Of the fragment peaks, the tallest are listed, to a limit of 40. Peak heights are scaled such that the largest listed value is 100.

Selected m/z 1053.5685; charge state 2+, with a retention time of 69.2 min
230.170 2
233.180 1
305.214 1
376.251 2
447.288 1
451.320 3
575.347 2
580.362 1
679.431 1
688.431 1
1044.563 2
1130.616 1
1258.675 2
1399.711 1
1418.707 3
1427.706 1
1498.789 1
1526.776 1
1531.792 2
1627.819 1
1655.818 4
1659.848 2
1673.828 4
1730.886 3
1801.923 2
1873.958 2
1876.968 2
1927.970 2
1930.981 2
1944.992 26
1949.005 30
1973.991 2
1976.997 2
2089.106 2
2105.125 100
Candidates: unassigned
Measured neutral mass: 2105.122 Da

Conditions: Organism: Rattus norvegicus. Sample details: material: hippocampus; time: aged (70 weeks old at start); tmt mix: ethanol gavage and water gavage rats; fraction: 6. enzyme=trypsin. What were the spectra measured on? Q Exactive HF.